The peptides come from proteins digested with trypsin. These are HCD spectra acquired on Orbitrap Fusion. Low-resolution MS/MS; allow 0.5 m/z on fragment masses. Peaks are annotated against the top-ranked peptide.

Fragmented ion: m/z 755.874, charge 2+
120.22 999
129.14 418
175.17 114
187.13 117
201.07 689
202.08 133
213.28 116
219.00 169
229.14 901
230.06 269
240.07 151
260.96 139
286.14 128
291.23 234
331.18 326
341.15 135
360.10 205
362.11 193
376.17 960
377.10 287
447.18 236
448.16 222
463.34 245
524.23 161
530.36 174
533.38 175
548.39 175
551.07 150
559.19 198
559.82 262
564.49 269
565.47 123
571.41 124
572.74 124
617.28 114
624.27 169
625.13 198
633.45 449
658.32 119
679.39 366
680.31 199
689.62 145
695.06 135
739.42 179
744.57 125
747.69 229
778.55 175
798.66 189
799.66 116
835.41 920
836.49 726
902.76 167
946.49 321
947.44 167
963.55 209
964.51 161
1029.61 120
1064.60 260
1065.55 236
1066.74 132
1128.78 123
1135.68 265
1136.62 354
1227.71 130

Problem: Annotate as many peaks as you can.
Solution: 291.23 = y3+; 463.34 = y5+; 564.49 = y6+; 679.39 = y7+; 778.55 = y8+; 835.41 = y9+; 963.55 = y10+; 1064.60 = y11+; 1135.68 = y12+; 229.14 = b2+; 376.17 = b3+; 447.18 = b4+; 548.39 = b5+; 129.14 = y1-H2O+; 331.18 = y7-H2O++; 946.49 = y10-NH3+; 530.36 = b5-H2O+; 658.32 = b6-H2O+; 201.07 = a2+; 120.22 = immonium F; 377.10 = b3+ 13C; 565.47 = y6+ 13C; 680.31 = y7+ 13C; 964.51 = y10+ 13C

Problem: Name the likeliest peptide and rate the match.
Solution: DLFATQGVDTTAGSK
Assignment confidence: confident, 99%
Alternatives: nothing close

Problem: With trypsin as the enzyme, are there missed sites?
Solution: Missed sites: 0.

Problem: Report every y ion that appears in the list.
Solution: y3, y5, y6, y7, y8, y9, y10, y11 and y12.